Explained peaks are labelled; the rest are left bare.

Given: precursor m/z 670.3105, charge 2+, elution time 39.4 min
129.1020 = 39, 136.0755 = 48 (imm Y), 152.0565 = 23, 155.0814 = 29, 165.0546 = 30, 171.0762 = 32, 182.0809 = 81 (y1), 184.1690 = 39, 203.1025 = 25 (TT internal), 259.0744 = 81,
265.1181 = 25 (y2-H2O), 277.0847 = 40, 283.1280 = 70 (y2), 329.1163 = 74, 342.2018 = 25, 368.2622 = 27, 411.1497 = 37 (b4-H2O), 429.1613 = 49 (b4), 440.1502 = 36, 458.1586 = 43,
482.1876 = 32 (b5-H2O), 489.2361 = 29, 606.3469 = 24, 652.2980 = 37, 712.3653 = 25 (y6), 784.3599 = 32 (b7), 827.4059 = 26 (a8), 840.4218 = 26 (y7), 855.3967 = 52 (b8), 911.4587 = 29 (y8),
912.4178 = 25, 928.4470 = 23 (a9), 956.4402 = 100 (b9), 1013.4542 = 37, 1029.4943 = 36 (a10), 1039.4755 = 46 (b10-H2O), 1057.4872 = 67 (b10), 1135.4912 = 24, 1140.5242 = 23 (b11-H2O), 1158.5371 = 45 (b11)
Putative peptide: [-17.0265]-QTDTAQRATTTY (0.99)
Mods: cyclisation to pyroglutamate on the N-terminus | Elemental formula: C55H86N16O23 | Calculated monoisotopic mass: 1338.6052 Da | Precursor mass error: +1.0 ppm | Explained intensity: 56% | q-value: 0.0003 | Protein match: Mis18-binding protein 1 (MIS18BP1, Q6P0N0) | Taxon: Homo sapiens | Neutral mass: 1338.606 Da | Stretches of unproven order: Q1-T4

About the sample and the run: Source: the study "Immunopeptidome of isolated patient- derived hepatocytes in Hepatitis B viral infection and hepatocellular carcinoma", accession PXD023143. The material is from Homo sapiens. Experimental condition: extract: HLA-I bound peptides (immunoprecipitation). No protease step here; the peptides were measured undigested. Mass spectrometer Orbitrap Fusion Lumos, fragmentation HCD.